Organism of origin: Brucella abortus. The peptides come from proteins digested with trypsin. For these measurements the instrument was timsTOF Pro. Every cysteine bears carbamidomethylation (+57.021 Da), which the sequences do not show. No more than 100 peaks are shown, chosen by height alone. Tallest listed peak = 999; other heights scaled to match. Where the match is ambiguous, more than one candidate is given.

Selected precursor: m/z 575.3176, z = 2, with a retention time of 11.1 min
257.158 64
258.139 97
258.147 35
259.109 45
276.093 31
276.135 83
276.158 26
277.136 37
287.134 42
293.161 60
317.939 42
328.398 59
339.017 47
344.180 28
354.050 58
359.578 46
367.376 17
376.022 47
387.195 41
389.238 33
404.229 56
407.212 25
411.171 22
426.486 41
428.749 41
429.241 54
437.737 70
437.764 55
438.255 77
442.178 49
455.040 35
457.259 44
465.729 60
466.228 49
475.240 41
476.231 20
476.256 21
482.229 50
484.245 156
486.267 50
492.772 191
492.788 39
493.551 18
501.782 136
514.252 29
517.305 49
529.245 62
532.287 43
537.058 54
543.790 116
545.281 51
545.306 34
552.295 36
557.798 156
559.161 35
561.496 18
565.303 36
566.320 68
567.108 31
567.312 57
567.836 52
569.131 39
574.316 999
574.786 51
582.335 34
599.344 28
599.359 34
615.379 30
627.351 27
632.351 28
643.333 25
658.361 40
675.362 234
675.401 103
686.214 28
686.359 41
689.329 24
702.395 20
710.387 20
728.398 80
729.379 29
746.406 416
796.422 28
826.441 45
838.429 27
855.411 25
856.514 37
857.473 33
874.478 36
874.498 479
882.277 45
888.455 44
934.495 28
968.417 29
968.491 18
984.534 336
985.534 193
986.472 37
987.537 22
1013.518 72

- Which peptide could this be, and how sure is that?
  FQKATGQLEK
Assignment confidence: very strong, 99%

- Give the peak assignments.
  276.158: y2, 389.238: y3, 517.305: y4, 675.362: y6, 746.406: y7, 874.498: y8, 501.782: y9(2+), 276.135: b2, 404.229: b3, 874.478: b8, 437.737: b8(2+), 258.147: y2-18, 728.398: y7-18, 729.379: y7-17, 857.473: y8-17, 428.749: y8-18(2+), 429.241: y8-17(2+), 984.534: y9-18, 492.772: y9-18(2+), 259.109: b2-17, 457.259: b4-18, 566.320: precursor-18(2+), 287.134: int. TGQ, 277.136: b2 M+1, 985.534: y9-18 M+1

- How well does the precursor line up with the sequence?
  The expected m/z is 575.3168, making the error +1.5 ppm.

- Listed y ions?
  y2, y3, y4, y6, y7, y8 and y9.

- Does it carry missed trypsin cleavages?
  1 missed, following K3.

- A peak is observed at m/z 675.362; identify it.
  m/z 675.362 corresponds to y6, i.e. the last 6 residues (TGQLEK), charge 1+.